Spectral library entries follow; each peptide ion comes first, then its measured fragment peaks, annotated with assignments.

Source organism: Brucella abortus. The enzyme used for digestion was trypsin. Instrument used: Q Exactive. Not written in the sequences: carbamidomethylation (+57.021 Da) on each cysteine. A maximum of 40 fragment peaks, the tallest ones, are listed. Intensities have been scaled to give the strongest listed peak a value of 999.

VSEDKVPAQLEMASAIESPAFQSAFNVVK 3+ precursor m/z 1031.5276
129.103 225 y1-H2O+
147.113 108 y1+
169.098 85 b2-H2O+
246.182 102 y2+
256.130 85 internal SPA
297.155 145 internal PAQ
410.244 89
459.295 80 y4+
539.285 269 internal PAQLE
559.273 242 b5+
598.810 432 b11++
604.828 139
640.330 84 b6-H2O+
641.325 90 b6-NH3+
648.338 98
658.339 625 b6+
670.320 136 internal PAQLEM
677.403 82 y6+
725.904 84
735.369 78
741.366 107
764.433 142 y7+
770.392 85
810.377 82
892.491 136 y8+
954.487 125 b9+
1039.556 333 y9+
1067.561 97 b10+
1110.588 241 y10+
1196.624 130 b11+
1207.648 999 y11+
1211.628 89
1294.685 649 y12+
1296.662 83
1327.649 100 b12+
1406.703 98 y13-NH3+
1423.720 582 y13+
1536.800 376 y14+
1538.773 101 b15-H2O+
1553.745 85
ID confidence: very strong

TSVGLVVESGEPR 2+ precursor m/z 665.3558
136.074 232
171.087 125
175.120 174 y1+
189.088 157 b2+
207.114 258
235.113 493
236.111 35
255.146 124 y2-NH3+
263.140 42
270.162 257
272.172 450 y2+
306.108 109
323.173 38
327.167 101 b4-H2O+
334.178 203
339.202 45
345.178 114 b4+
369.249 42 internal VGLV
405.214 83
422.241 43
430.266 41
438.269 33
440.249 163 b5-H2O+
450.177 44
458.247 110
521.235 120
539.321 75 b6-H2O+
545.269 324 y5+
592.250 178
663.289 318
674.312 393 y6+
762.357 321
773.381 999 y7+
833.396 290
872.449 887 y8+
985.534 167 y9+
996.458 422
1042.556 817 y10+
1095.521 125
1141.618 101 y11+
ID confidence: very strong